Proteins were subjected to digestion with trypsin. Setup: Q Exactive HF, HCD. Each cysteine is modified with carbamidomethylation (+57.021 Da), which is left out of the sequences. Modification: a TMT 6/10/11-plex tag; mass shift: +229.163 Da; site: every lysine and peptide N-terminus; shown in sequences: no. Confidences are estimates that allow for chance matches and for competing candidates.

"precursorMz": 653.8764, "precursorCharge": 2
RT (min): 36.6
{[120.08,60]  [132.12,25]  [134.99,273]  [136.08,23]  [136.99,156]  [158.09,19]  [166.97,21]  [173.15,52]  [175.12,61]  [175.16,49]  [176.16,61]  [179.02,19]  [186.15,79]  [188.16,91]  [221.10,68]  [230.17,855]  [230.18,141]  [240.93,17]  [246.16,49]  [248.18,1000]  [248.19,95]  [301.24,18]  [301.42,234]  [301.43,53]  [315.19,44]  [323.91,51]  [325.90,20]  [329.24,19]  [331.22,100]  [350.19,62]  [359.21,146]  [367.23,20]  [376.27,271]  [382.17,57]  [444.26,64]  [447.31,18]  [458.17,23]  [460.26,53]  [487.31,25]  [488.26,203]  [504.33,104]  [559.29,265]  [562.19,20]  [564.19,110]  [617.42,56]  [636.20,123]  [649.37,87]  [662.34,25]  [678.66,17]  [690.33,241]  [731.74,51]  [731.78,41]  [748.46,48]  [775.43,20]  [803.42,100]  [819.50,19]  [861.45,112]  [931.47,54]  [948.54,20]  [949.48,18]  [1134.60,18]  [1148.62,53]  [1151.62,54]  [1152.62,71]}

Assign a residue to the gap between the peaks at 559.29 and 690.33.
The separation is 131.04, consistent with methionine (M) at residue mass 131.04.

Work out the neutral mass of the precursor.
Mass (neutral) 1305.738 Da, computed as (m/z − 1.00728) × 2.

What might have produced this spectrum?
#1 EEAMLQK - 99%

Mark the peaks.
ion	m/z
intact tag	230.17
y_1	376.27
b_3	559.29
b_4	690.33
b_2	488.26
b_1	359.21
y_2	504.33
a_1	331.22
b_5	803.42
y_3	617.42
b_6	931.47
a_2	460.26
y_4	748.46
y_2-NH3	487.31
a_4	662.34
y_6	948.54
a_5	775.43
y_5	819.50

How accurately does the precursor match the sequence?
m/z calculated: 653.8757. Resulting error: +1.1 ppm.

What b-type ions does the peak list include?
b1, b2, b3, b4, b5 and b6.

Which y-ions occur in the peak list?
y1, y2, y3, y4, y5 and y6.